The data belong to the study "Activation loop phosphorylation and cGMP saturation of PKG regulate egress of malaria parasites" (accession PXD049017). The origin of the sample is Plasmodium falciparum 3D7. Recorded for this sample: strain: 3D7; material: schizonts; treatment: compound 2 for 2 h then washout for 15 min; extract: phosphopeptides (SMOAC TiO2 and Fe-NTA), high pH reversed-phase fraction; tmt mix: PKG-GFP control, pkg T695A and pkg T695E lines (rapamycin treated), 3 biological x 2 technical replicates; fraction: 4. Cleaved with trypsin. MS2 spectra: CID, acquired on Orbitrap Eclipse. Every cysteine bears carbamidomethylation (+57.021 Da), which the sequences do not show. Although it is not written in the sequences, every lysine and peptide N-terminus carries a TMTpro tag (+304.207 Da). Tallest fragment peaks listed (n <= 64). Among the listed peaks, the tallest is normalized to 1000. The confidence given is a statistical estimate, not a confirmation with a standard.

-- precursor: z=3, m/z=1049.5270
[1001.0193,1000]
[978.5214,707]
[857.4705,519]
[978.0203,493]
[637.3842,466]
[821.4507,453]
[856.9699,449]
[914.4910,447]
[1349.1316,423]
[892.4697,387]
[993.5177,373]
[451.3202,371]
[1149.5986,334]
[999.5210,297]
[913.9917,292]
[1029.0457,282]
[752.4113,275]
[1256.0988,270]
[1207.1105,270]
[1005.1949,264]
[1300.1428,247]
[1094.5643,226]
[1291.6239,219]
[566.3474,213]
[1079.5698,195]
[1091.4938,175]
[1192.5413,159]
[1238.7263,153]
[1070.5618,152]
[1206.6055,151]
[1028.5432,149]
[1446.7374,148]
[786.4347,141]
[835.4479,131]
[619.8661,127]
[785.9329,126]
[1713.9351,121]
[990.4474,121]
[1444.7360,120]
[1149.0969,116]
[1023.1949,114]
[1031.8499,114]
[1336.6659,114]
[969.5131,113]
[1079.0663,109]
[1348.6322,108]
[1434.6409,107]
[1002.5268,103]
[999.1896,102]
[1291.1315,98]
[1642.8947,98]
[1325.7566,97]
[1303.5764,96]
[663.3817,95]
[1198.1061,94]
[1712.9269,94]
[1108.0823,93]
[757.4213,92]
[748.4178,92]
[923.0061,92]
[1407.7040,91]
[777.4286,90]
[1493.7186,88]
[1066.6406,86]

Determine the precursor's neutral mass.
First m/z − 1.00728, then × 3: 3145.559 Da.

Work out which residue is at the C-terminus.
K (lysine).

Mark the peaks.
y(1) +K 451.3202 | y(2) +D 566.3474 | y(3) +A 637.3842 | y(4) +D 752.4113 | y(6) +GT[Phospho] 990.4474 | y(7) +T 1091.4938 | y(8) +T 1192.5413 | y(10) +NQ 1434.6409 | b(4) 1066.6406 | b(6) +TA 1238.7263 | b(6)²⁺ 619.8661 | b(7) +S 1325.7566 | b(7)²⁺ 663.3817 | b(9)²⁺ +TS 757.4213 | b(10)²⁺ +G 785.9329 | b(11)²⁺ +A 821.4507 | b(12) +A 1712.9269 | b(12)²⁺ 856.9699 | b(13)²⁺ +N 913.9917 | b(14)²⁺ +Q 978.0203 | b(15)²⁺ +T 1028.5432 | b(16)²⁺ +T 1079.0663 | b(21)²⁺ 1348.6322 | y(5)-H3PO4 835.4479 | y(6)-H3PO4 892.4697 | y(7)-H3PO4 993.5177 | y(8)-H3PO4 1094.5643 | y(9)-NH3 1303.5764 | y(10)-H3PO4 1336.6659 | y(11)-H3PO4 1407.7040 | b(9)-H2O²⁺ 748.4178 | b(14)-NH3²⁺ 969.5131 | b(16)-NH3²⁺ 1070.5618 | b(18)-H3PO4²⁺ 1149.0969 | b(19)-H3PO4²⁺ 1206.6055 | b(10)²⁺ isotope 786.4347 | b(12)²⁺ isotope 857.4705 | b(13)²⁺ isotope 914.4910 | b(14)²⁺ isotope 978.5214 | b(15)²⁺ isotope 1029.0457 | b(16)²⁺ isotope 1079.5698 | b(19)-H3PO4²⁺ isotope 1207.1105 | b(12) isotope 1713.9351

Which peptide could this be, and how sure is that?
KEEATASTSGAANQTTGT[Phospho]DADK
Chance of being right: 99%
Alternative assignments: n/a

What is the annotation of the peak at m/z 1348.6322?
Ion b(21)²⁺ is the peak at m/z 1348.6322: the first 21 residues (KEEATASTSGAANQTTGTDAD), charge 2+.

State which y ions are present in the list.
y1, y2, y3, y4, y6, y7, y8 and y10.